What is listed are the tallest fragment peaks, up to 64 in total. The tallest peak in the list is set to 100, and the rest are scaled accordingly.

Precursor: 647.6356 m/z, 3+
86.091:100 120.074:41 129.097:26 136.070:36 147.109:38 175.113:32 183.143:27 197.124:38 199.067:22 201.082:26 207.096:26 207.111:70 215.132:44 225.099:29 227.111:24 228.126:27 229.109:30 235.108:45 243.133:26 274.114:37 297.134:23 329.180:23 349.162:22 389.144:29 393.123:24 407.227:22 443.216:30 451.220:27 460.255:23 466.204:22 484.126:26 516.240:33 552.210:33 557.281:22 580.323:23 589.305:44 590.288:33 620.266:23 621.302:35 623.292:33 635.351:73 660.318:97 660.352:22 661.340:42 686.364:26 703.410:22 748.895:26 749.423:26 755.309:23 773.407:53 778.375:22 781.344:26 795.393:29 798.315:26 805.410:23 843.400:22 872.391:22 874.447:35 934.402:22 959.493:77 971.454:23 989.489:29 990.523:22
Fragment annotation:
147.109	y1
243.133	b2
329.180	y3-NH3
389.144	internal C[Carbamidomethyl]LD
443.216	y4-NH3
460.255	y4
484.126	internal C[Carbamidomethyl]YC[Carbamidomethyl]
516.240	b4
552.210	internal YC[Carbamidomethyl]LD
589.305	y5
623.292	y11-NH3^2
660.318	y6
773.407	y7
874.447	y8
934.402	b7-H2O
971.454	y9-H2O
989.489	y9
Possible peptides:
1. ELIC[Carbamidomethyl]YC[Carbamidomethyl]LDTIAENQAK - 99%
Theoretical neutral mass: 1939.9019 Da
Mass error: -8.7 ppm
Explained intensity: 29%
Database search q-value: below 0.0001
Residues whose order the peaks leave open: E1-L2, I3-C4, Y5-L7, N13-A15

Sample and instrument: The sample is from Homo sapiens. Experimental condition: strain: induced pluripotent stem cell line 606A1, passage 46; material: cell lysate. Proteins were proteolysed with trypsin. The instrument was TripleTOF 5600.